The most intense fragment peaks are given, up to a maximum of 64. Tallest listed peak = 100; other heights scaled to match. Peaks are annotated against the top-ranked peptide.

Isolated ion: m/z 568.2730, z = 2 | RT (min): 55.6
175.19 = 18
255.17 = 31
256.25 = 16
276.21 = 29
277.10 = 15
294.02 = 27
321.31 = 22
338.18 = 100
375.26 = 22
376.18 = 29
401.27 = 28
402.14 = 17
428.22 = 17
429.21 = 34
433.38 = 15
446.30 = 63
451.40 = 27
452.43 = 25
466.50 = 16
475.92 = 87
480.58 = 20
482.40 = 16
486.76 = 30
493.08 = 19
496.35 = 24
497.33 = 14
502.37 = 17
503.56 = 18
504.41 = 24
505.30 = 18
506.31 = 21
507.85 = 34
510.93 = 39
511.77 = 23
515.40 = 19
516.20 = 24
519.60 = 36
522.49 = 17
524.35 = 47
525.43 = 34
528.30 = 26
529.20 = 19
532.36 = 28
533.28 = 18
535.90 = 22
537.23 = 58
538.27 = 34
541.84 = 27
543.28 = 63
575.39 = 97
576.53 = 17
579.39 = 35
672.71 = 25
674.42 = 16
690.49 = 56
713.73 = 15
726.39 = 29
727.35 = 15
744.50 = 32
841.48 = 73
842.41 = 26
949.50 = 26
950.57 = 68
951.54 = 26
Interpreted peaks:
ion	m/z
y1	175.19
a3	255.17
y2	276.21
y3	375.26
b4-H2O	428.22
b4-NH3	429.21
b4 or y4	446.30
y8^2	475.92
y9^2	504.41
b5-H2O	543.28
y5	575.39
y5 iso1	576.53
y6	690.49
y8	950.57
y8 iso1	951.54
Assignment: QGPYDEAVTR, 0.99
PTMs: none
Molecular formula: C48H74N14O18
Calculated monoisotopic mass: 1134.5306 Da
Precursor mass error: +0.8 ppm
Cleavages seen: 7 of 9
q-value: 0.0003
Observed mass: 1134.531 Da
Residues the ladder does not order: P3-Y4, E6-A7

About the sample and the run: Organisms in this study: Triticum aestivum and [Pennisetum] glaucum subsp. monodii. Conditions of this sample: extract: total protein, SDS-PAGE pre-fractionated, in-gel tryptic digest. Enzymatic digestion was performed using trypsin. Peptides were fragmented with CID and the spectra were recorded on LTQ Orbitrap Elite. The fragment scans are low resolution (about ±0.5 m/z).